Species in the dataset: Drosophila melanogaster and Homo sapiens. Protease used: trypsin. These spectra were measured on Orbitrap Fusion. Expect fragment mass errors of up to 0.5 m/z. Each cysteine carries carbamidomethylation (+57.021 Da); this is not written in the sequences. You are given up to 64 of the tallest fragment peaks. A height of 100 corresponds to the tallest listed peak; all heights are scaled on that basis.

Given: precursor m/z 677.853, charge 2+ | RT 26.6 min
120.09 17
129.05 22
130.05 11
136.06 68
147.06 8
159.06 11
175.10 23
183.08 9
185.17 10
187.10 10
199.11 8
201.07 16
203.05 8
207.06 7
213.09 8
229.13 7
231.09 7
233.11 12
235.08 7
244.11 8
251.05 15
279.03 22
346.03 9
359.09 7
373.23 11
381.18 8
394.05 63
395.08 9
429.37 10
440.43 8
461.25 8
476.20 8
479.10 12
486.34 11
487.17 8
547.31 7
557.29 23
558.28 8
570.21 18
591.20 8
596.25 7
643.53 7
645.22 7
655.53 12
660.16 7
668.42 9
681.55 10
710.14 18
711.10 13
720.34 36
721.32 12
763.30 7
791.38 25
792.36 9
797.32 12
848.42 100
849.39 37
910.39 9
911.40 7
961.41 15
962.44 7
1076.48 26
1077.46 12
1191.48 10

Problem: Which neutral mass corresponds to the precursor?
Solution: By the relation M = (m/z − 1.00728) × 2, M is 1353.691 Da.

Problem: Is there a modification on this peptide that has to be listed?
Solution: Modifications to report: none.

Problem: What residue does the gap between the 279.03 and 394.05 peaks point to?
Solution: Observed difference: 115.02. Matching residue: aspartate (D). Residue mass: 115.03.

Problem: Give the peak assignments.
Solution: 175.10: y1 +R, 373.23: y3 +VV, 486.34: y4 +I, 557.29: y5 +A, 720.34: y6 +Y, 791.38: y7 +A, 848.42: y8 +G, 961.41: y9 +L, 1076.48: y10 +D, 1191.48: y11 +D, 596.25: y11(2+), 279.03: b2 +YD, 394.05: b3 +D, 251.05: a2, 479.10: a4, 395.08: b3 isotope, 558.28: y5 isotope, 721.32: y6 isotope, 792.36: y7 isotope, 849.39: y8 isotope, 962.44: y9 isotope, 1077.46: y10 isotope

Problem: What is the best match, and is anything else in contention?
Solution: YDDLGAYAIVVR
Assignment confidence: 0.99

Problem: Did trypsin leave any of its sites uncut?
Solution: No missed cleavages.

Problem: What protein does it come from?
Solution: Aspartyl-tRNA synthetase, mitochondrial, isoform D (AspRS-m, M9PDL2, Drosophila melanogaster), residues 770 to 781.